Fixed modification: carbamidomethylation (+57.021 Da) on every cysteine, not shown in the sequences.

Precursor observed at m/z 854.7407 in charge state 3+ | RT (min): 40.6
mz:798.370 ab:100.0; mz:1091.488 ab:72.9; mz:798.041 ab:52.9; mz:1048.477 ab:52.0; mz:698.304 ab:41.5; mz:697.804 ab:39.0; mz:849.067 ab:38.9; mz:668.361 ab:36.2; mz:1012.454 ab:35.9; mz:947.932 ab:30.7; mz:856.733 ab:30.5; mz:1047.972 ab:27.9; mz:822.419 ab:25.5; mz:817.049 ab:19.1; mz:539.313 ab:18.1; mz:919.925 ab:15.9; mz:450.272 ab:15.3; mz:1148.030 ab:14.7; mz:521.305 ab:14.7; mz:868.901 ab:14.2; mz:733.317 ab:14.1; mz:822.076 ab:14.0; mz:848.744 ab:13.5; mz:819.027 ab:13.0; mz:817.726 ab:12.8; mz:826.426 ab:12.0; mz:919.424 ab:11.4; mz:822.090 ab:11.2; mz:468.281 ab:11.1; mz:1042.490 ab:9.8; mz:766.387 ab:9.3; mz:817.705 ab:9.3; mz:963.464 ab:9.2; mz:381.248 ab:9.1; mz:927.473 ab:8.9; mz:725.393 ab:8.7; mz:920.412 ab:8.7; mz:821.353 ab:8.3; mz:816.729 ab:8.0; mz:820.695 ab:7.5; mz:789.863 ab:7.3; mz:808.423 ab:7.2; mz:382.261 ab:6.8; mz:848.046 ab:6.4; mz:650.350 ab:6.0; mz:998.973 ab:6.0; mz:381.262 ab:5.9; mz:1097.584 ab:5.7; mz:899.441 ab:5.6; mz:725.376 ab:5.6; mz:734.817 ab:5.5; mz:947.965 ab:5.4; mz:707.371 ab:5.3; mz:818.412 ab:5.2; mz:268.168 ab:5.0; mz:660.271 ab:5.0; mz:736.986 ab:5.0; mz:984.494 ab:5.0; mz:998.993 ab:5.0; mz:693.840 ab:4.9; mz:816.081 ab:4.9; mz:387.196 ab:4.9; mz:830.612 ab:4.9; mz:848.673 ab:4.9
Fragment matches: 387.20 -> y6^2 | 697.80 -> y12^2 | 733.32 -> y13^2 | 789.86 -> y14^2 | 868.90 -> y16^2 | 919.42 -> y17^2 | 947.93 -> y18^2 | 1012.45 -> y19^2 | 1047.97 -> y20^2 | 1091.49 -> y21^2 | 1148.03 -> y22^2 | 798.04 -> y23^3 | 817.05 -> y24^3 | 268.17 -> b3 | 381.25 -> b4 | 468.28 -> b5 | 539.31 -> b6 | 668.36 -> b7 | 725.38 -> b8 | 826.43 -> b9 | 927.47 -> b10 | 984.49 -> b11 | 1097.58 -> b12 | 963.46 -> y19-98^2 | 998.99 -> y20-98^2 | 1042.49 -> y21-98^2 | 450.27 -> b5-18 | 521.31 -> b6-18 | 650.35 -> b7-18 | 707.37 -> b8-18 | 808.42 -> b9-18 | 822.09 -> precursor-98^3 | 848.74 -> precursor-18^3 | 849.07 -> precursor-17^3 | 698.30 -> y12^2 isotope | 798.37 -> y23^3 isotope | 822.42 -> precursor-98^3 isotope | 919.93 -> y17^2 isotope | 1048.48 -> y20^2 isotope
Candidate: LGPLSAEGTTGLAPAGQTS(ph)EESRPR [45%]; LGPLSAEGTTGLAPAGQTSEES(ph)RPR [35%]; LGPLSAEGTTGLAPAGQT(ph)SEESRPR [15%]
These differ only in where the modification sits.

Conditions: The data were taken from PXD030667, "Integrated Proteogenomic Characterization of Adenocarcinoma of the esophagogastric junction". Sampled organism(s): Homo sapiens. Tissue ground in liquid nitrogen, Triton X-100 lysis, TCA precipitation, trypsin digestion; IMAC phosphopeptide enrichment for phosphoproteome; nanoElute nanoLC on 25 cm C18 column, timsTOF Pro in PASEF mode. Digest: trypsin.